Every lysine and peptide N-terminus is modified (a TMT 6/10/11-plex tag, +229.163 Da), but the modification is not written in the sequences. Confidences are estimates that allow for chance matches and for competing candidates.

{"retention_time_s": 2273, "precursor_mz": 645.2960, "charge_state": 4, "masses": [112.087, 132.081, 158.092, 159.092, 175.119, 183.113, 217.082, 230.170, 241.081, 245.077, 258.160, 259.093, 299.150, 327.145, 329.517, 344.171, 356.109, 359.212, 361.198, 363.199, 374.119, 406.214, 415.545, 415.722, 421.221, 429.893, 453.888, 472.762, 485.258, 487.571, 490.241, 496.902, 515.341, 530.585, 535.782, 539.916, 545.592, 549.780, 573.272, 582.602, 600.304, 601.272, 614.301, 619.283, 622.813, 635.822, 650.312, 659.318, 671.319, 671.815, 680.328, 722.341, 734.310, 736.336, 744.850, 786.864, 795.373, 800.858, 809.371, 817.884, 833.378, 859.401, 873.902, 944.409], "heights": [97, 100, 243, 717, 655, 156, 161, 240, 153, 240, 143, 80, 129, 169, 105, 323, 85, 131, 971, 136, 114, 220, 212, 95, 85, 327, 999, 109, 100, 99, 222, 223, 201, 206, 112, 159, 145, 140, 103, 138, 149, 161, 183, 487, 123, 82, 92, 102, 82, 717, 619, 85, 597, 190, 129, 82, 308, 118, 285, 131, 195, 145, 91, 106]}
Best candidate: ERWEREEDEEQVDEEWR
Match confidence: 99%
Other contenders: none
Molecular formula: C106[13C]4H161N30[15N]O41; Theoretical neutral mass: 2577.1571 Da; Measured neutral mass: 2577.155 Da; Residues the ladder does not order: W3-E4
Peak labels:
| m/z | ion |
|---|---|
| 453.89 | b8+++ |
| 361.20 | y2 |
| 671.82 | b8-NH3++ |
| 159.09 | imm W |
| 175.12 | y1 |
| 680.33 | b8++ |
| 734.31 | y5 |
| 619.28 | y4 |
| 344.17 | y2-NH3 |
| 809.37 | b10++ |
| 158.09 | y1-NH3 |
| 245.08 | int(ED) |
| 230.17 | cleaved tag |
| 496.90 | b9+++ |
| 490.24 | y3 |
| 415.55 | b7+++ |
| 833.38 | y6 |
| 736.34 | b9-NH3++ |
| 614.30 | b7-NH3++ |
| 217.08 | int(ED-CO) |
| 601.27 | y4-H2O |
| 539.92 | b10+++ |
| 241.08 | int(EE-H2O) |
| 258.16 | b2++ |
| 549.78 | b6-NH3++ |
| 582.60 | b11+++ |
| 359.21 | b1 |
| 744.85 | b9++ |
| 622.81 | b7++ |
| 800.86 | b10-NH3++ |
| 374.12 | int(EED) |
| 944.41 | y7-NH3 |
| 329.52 | b5+++ |
| 485.26 | b5-NH3++ |
| 112.09 | imm R-NH3 |
| 415.72 | b4++ |
| 356.11 | int(EED-H2O) |
| 671.32 | b8-H2O++ |
| 259.09 | int(EE) |

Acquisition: The biological source of the sample is Lathyrus oleraceus subsp. oleraceus. The sample: material: seed protein isolate. Enzymatic digestion was performed using trypsin. Spectra were acquired by HCD fragmentation; the instrument was Q Exactive.